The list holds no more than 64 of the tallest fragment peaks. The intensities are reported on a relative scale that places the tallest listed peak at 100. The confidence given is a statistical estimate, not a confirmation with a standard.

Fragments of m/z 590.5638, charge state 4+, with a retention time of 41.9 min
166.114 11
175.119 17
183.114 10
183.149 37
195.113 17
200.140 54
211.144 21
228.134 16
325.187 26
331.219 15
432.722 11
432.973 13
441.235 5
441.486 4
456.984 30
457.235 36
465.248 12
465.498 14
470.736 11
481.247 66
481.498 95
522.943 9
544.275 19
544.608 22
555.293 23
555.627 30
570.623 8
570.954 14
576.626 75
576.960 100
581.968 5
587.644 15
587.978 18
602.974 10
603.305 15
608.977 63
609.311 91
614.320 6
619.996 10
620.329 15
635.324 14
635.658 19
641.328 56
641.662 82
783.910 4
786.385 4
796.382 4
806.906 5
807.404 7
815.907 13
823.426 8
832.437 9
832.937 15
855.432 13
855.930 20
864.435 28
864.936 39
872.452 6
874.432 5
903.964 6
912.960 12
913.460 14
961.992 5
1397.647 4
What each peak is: y(2)++ = 166.114, y(1) = 175.119, a(2) = 200.140, b(2) = 228.134, b(3) = 325.187, y(2) = 331.219, y(7)++ = 470.736, y(14)+++ = 544.275, y(14)+++ isotope = 544.608, y(15)+++ = 576.626, y(15)+++ isotope = 576.960, y(16)+++ = 608.977, y(4) = 609.311, y(17)+++ = 641.328, y(17)+++ isotope = 641.662, y(14)-CH4SO++ = 783.910, y(14)-H2O++ = 806.906, y(14)-NH3++ = 807.404, y(14)++ = 815.907, y(15)-CH4SO++ = 832.437, y(15)-CH4SO++ isotope = 832.937, y(15)-H2O++ = 855.432, y(15)-H2O++ isotope = 855.930, y(15)++ = 864.435, y(15)++ isotope = 864.936, y(16)-H2O++ = 903.964, y(16)++ = 912.960, y(16)++ isotope = 913.460
Proposed sequence: NLPLPPPPPPR[+14.0157]GGDLM[+15.9949]AYDRR
Chance of being right: 99%
Molecular formula: C105H167N31O29S
Precursor error: -0.2 ppm
Matched intensity: 58%
Cleavages seen: 10 of 20
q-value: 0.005
Species: Homo sapiens
Residues the ladder does not order: N1-L2, P8-D14, L15-A17, Y18-D19

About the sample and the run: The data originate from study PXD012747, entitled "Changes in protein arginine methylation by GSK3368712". The sample was obtained from Homo sapiens. The study asks how inhibiting Type I protein arginine methyltransferases with GSK3368712 changes arginine methylation in cancer cell lines. Cells were treated with DMSO, GSK3368712, the PRMT5 inhibitor GSK3203591 or both for 4 days. Methylated peptides were enriched with antibodies against monomethyl, asymmetric dimethyl and symmetric dimethyl arginine. Protease: trypsin. Fragmented using HCD.